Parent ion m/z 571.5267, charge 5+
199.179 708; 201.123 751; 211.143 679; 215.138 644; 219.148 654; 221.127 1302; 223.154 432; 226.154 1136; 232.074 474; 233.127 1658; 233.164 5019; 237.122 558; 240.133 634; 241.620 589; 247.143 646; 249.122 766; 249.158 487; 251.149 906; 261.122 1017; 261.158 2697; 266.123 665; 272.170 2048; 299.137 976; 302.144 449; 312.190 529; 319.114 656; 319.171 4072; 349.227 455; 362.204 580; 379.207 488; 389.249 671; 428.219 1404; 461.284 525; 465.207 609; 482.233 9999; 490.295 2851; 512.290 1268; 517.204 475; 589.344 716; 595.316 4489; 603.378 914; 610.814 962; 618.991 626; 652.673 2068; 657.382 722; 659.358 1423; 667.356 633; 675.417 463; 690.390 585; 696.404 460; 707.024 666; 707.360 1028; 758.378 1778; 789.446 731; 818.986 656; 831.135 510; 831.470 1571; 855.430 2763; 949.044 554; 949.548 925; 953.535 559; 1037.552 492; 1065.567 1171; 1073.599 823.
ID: IFTPLLHQIELEKPKPIPYIYGSR selected as M+1
Assignment confidence: strong
Modified residues: none; Formula: C137H214N32O34; Monoisotopic mass: 2851.6000 Da; Matched intensity: 62%; Bond coverage: 8 of 23; From protein: Glucose-6-phosphate 1-dehydrogenase (G6PD, P11413); Protein positions: 464-487
Assigned peaks:
211.14 int PL
221.13 int FT-CO
223.15 int LH-CO
226.15 int KP
233.13 int PY-CO
233.16 a2
241.62 y4++
249.12 int FT
251.15 int LH
261.12 int PY
261.16 b2
266.12 int HQ
302.14 y3-NH3
312.19 int TPL
319.17 y3
362.20 b3
379.21 int LHQ
428.22 y7++
461.28 int PLLH
465.21 y4-NH3
482.23 y4
589.34 int PLLHQ
595.32 y5
696.40 int PKPIPY
758.38 y6
831.14 y21+++
831.47 y21+++ 13C
855.43 y7
1065.57 y9

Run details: Organism(s): Homo sapiens. Recorded for this sample: strain: MDA-MB-231; material: conditioned medium (secretome); method: SILAC, Q Exactive. Protein cleavage by trypsin. The peptide ions were fragmented by HCD.